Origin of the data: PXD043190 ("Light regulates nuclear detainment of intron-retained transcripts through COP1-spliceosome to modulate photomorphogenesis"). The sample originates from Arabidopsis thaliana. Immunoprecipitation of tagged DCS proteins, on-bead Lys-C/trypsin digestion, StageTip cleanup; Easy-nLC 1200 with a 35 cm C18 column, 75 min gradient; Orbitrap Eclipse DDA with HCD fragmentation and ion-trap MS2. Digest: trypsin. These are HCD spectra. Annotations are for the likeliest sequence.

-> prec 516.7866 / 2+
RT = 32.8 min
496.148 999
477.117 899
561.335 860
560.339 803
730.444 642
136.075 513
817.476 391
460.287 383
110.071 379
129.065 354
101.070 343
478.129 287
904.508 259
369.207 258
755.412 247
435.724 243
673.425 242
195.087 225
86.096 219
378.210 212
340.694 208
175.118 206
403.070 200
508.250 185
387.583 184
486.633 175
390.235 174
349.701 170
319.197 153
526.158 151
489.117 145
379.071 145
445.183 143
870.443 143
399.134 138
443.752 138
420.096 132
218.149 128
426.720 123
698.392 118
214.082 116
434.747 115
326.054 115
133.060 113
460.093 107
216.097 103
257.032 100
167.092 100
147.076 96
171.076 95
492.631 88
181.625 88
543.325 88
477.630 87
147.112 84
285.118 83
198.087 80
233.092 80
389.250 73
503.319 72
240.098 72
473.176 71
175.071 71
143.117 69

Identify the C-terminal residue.
Lysine (K).

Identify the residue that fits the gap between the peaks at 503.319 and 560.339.
Here the gap is 57.020, a match for glycine (G) with its residue mass of 57.021.

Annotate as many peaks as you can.
y(1)+ +K at 147.112, y(2)+ +A at 218.149, y(3)+ +T at 319.197, y(4)+ +A at 390.235, y(5)+ +L at 503.319, y(6)+ +G at 560.339, y(7)+ +L at 673.425, y(8)+ +G at 730.444, y(9)+ +S at 817.476, y(10)+ +S at 904.508, b(2)+ +GA at 129.065, b(3)+ +S at 216.097, y(10)-H2O++ at 443.752, b(3)-H2O+ at 198.087, b(4)-H2O+ at 285.118, a(2)+ at 101.070, imm. L/I at 86.096

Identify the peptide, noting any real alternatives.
{"GASSGLGLATAK": 0.99}

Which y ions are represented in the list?
y1, y2, y3, y4, y5, y6, y7, y8, y9 and y10.

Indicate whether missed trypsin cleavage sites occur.
Zero.

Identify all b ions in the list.
b2 and b3.

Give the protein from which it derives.
Protochlorophyllide reductase A, chloroplastic (PORA, Q42536), residues 99 to 110; the same sequence is also encoded elsewhere (other genes: 5).